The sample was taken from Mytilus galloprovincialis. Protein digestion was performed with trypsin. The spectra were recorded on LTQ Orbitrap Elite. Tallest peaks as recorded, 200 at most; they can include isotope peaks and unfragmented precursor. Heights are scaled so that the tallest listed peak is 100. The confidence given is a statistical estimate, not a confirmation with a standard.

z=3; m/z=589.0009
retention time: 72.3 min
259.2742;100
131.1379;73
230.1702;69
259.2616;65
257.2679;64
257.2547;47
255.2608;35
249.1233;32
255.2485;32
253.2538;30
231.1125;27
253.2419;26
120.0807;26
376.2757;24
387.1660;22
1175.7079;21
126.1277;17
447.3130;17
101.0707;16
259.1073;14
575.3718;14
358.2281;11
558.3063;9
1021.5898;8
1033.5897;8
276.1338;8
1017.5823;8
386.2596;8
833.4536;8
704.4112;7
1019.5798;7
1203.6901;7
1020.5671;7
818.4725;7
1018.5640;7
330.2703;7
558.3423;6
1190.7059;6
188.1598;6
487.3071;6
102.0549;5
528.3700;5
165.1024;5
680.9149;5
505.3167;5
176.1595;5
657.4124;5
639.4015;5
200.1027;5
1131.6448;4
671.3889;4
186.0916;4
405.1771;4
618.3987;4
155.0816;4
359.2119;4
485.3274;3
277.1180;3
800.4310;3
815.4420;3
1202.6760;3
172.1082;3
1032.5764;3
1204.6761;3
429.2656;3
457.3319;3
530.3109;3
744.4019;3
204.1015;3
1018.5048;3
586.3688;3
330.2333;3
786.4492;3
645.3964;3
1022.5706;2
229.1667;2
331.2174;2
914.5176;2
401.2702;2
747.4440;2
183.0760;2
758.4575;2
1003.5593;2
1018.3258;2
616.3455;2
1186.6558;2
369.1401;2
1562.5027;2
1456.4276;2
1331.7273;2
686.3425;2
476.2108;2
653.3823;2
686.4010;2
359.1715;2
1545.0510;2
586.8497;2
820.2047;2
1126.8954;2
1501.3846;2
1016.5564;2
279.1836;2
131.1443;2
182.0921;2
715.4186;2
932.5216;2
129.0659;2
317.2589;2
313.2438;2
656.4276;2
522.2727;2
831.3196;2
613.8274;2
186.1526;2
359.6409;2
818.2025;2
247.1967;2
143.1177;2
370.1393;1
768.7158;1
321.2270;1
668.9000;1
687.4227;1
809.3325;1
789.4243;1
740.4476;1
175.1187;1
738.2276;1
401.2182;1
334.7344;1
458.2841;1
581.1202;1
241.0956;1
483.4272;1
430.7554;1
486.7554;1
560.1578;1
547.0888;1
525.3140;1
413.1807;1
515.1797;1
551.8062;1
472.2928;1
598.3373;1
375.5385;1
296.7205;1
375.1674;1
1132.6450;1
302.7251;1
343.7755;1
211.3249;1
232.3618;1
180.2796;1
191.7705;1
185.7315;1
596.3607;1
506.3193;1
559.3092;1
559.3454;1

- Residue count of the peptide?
  11 residues in total.

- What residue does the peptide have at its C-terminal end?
  K = lysine.

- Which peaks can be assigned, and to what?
  376.2757 [y1+ +K(tmt)], 447.3130 [y2+ +A], 575.3718 [y3+ +Q], 704.4112 [y4+ +E], 833.4536 [y5+ +E], 1190.7059 [y6+ +K(tmt)], 645.3964 [y7++ +V], 680.9149 [y8++ +A], 818.4725 [y10++ +FQ], 277.1180 [b2+ +EF], 405.1771 [b3+ +Q], 476.2108 [b4+ +A], 558.3423 [y3-NH3+], 686.4010 [y4-H2O+], 815.4420 [y5-H2O+], 586.8497 [y6-H2O++], 259.1073 [b2-H2O+], 387.1660 [b3-H2O+], 914.5176 [b6-H2O+], 102.0549 [a1+], 249.1233 [a2+], 528.3700 [int. AVK(tmt)], 598.3373 [int. K(tmt)EE-H2O], 616.3455 [int. K(tmt)EE], 656.4276 [int. QAVK(tmt)], 657.4124 [int. AVK(tmt)E], 715.4186 [int. VK(tmt)EE], 101.0707 [imm. Q], 120.0807 [imm. F], 230.1702 [intact tag], 126.1277 [reporter ion], 131.1379 [reporter ion], 131.1443 [reporter ion], 559.3454 [y3-NH3+ 13C]

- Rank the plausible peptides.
  EFQAVK(tmt)EEQAK(tmt)
How sure: secure, 99%